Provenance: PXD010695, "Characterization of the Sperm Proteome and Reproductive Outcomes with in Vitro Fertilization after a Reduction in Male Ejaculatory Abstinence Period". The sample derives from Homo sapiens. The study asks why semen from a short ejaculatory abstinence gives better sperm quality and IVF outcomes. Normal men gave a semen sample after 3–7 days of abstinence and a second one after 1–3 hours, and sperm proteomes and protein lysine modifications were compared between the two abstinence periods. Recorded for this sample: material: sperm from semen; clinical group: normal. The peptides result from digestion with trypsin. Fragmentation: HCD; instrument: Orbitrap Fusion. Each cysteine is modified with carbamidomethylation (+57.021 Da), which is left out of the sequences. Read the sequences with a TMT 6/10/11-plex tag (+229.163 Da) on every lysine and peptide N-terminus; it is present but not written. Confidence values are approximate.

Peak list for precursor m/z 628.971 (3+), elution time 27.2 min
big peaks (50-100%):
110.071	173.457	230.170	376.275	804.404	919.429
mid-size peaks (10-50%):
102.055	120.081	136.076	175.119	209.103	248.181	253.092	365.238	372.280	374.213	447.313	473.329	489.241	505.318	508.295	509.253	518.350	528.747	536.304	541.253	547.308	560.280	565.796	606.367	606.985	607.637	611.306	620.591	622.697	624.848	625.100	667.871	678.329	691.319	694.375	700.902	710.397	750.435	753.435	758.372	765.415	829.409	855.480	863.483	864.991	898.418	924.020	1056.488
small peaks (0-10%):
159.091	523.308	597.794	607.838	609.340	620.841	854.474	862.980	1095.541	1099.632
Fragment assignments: y1 +R at 175.119, y3 +AQ at 374.213, y4 +D at 489.241, y5 +A at 560.280, y6 +M at 691.319, y7 +L at 804.404, y8 +D at 919.429, y9 +H at 1056.488, y9 2+ at 528.747, b3 +YM(ox)A at 611.306, b4 +F at 758.372, b5 +A at 829.409, b7 2+ +HD at 541.253, b8 2+ +L at 597.794, b3-CH4SO at 547.308, b4-CH4SO at 694.375, b5-CH4SO at 765.415, a1 at 365.238, prec-CH4SO 3+ at 607.637, immonium H at 110.071, immonium F at 120.081, immonium Y at 136.076, intact tag at 230.170
Sequences that fit: {"YM(ox)AFAHDLMADAQR": "99%"}
Modifications: oxidation on M2 | Theoretical neutral mass: 1883.8861 Da | Intensity explained: 51% | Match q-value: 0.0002 | Protein: Arylsulfatase A (ARSA, P15289) | Protein positions: 201-214 | Protein's organism: Homo sapiens